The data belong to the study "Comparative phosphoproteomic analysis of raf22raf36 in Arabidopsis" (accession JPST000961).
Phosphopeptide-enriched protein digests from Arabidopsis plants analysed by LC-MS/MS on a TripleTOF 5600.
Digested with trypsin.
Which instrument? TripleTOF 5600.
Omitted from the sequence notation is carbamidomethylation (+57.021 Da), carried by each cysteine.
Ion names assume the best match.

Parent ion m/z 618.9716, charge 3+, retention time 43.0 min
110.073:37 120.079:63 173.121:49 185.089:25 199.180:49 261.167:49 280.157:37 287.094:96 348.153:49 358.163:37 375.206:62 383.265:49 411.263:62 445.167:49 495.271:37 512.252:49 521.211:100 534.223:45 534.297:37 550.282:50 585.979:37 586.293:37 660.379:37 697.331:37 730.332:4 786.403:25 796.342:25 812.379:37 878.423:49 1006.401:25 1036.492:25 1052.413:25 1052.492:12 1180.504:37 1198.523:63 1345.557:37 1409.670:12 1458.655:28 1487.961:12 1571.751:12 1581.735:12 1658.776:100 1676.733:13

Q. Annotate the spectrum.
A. 375.206 is y4; 512.252 is y5; 697.331 is y7; 812.379 is y8; 1198.523 is y11; 1345.557 is y12; 1458.655 is y13; 1571.751 is y14; 786.403 is y14^2; 1658.776 is y15; 878.423 is y16^2; 358.163 is y4-17; 1052.413 is y10-17; 1180.504 is y11-18; 185.089 is int. PS; 411.263 is int. PSII; 534.223 is int. FEQE; 110.073 is imm. H; 120.079 is imm. F

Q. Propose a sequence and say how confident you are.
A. VPSIIFEQEDGQHGGNK (prob. 99%)

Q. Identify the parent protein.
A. (thale cress) hypothetical protein (AT9943_LOCUS16460, A0A7G2F0D8), residues 76 to 92; number of other genes with the same peptide: 2.

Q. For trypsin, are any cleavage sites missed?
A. Zero.

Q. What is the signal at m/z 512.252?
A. The peak at m/z 512.252 is assigned to y5, which represents the last 5 residues (HGGNK), charge 1+.